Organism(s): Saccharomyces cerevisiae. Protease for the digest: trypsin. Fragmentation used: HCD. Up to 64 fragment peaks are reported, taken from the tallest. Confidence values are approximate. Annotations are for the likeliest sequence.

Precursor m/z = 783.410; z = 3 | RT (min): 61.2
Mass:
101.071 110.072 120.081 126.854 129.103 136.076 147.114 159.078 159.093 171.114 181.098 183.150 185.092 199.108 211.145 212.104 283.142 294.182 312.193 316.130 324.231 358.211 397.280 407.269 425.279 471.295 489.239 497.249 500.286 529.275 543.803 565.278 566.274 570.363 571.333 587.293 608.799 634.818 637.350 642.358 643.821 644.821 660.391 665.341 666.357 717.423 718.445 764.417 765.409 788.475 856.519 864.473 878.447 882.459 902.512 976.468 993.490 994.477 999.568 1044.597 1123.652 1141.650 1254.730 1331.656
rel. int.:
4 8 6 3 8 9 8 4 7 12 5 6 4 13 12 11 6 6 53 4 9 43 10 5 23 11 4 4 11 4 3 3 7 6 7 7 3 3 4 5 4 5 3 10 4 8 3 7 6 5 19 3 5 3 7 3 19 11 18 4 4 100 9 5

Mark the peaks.
358.211 is y4; 993.490 is b8; 999.568 is y10; 500.286 is y10^2; 212.104 is int PGG; 471.295 is y5; 665.341 is b5; 129.103 is y1-H2O; 717.423 is y7; 147.114 is y1; 110.072 is Imm-H; 587.293 is b10-H2O^2; 566.274 is b4; 159.093 is Imm-W; 764.417 is b6; 902.512 is y9; 283.142 is int PNA; 570.363 is y6; 120.081 is Imm-F; 878.447 is b7; 788.475 is y8; 1331.656 is b12-H2O; 637.350 is a5; 497.249 is b8^2; 316.130 is b2; 976.468 is b8-NH3; 543.803 is y11^2

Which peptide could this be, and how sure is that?
#1 WEIHVVNDPTASPNAFVLPGGK, secure, 99%

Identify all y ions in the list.
y1, y4, y5, y6, y7, y8, y9, y10 and y11.

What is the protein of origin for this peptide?
Mitochondrial metalloendopeptidase OMA1 (OMA1, P36163), residues 159 to 180.